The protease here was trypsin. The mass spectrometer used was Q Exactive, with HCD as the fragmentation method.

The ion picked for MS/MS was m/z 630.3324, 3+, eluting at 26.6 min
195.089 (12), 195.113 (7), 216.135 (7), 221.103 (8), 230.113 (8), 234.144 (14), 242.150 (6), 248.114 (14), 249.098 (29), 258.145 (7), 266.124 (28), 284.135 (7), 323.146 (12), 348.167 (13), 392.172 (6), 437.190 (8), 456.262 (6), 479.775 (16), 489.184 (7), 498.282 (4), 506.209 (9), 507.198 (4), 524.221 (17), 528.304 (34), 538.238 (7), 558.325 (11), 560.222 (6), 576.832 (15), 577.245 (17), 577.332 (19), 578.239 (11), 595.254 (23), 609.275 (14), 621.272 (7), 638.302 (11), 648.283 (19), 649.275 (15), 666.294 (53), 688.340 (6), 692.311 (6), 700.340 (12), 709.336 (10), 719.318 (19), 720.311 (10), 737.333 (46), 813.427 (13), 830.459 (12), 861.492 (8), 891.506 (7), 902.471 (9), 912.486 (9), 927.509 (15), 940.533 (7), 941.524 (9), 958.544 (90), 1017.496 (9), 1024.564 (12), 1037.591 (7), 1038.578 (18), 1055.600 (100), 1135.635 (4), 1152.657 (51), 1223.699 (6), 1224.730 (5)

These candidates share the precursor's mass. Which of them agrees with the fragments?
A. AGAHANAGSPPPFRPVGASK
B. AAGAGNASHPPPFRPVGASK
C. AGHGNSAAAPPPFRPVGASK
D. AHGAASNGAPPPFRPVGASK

(C)

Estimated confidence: 99%
Peak labels: internal GH = 195.089, internal PP = 195.113, y2-H2O = 216.135, internal SAA = 230.113, y2 = 234.144, b3-H2O = 248.114, b3 = 266.124, b4 = 323.146, b5 = 437.190, y9^2 = 479.775, internal PPFR = 498.282, b6-H2O = 506.209, b6-NH3 = 507.198, b6 = 524.221, y10^2 = 528.304, y6 = 558.325, y11^2 = 576.832, b7-H2O = 577.245, y11^2 M+1 = 577.332, b7 = 595.254, a8 = 638.302, b8-H2O = 648.283, b8-NH3 = 649.275, b8 = 666.294, a9 = 709.336, b9-H2O = 719.318, b9-NH3 = 720.311, b9 = 737.333, y8 = 861.492, y9-H2O = 940.533, y9-NH3 = 941.524, y9 = 958.544, y10-H2O = 1037.591, y10-NH3 = 1038.578, y10 = 1055.600, y11-NH3 = 1135.635, y11 = 1152.657, y12 = 1223.699